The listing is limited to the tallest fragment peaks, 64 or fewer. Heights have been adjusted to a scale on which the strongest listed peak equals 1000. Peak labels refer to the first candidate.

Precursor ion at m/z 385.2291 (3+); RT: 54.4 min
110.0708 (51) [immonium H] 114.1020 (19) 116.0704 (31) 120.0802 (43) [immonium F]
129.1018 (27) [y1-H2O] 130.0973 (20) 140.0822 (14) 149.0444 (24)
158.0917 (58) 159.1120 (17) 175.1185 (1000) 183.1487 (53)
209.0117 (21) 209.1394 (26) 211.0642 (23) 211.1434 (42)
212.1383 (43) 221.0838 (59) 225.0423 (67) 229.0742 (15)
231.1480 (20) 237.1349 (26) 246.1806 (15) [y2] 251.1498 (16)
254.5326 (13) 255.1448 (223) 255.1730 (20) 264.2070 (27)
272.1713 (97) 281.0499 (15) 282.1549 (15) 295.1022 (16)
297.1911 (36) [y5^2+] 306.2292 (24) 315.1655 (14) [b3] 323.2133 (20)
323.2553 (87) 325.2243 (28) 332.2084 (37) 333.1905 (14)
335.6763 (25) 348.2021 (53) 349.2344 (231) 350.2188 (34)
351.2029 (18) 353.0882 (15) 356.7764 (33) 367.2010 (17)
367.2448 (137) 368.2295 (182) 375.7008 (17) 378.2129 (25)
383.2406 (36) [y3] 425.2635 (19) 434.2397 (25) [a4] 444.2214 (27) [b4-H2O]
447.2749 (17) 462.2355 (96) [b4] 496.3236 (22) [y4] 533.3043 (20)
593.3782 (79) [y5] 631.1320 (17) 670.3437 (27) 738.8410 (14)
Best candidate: KGEFVPLHVK
How sure: 0.90
Chemical formula: C55H88N14O13 | Calculated monoisotopic mass: 1152.6655 Da | Error: -0.1 ppm | Share of listed intensity explained: 13% | Observed mass: 1152.665 Da | Stretches of unproven order: K1-E3, V9-K10

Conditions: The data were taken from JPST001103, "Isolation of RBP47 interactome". Sample: Arabidopsis thaliana. The study asks whether the stress granule protein TSN acts as a scaffold for stress granule composition in Arabidopsis. GFP-RBP47 protein complexes were immunoprecipitated from leaves of wild-type and tsn1 tsn2 double knockout plants under normal (23°C) or heat stress (39°C, 60 min) conditions. Free-GFP plants were the control, with two biological replicates. The sample: material: leaf; extract: anti-GFP immunoprecipitate, on-bead tryptic digest. Protein digestion was performed with trypsin. These spectra were measured on LTQ Orbitrap.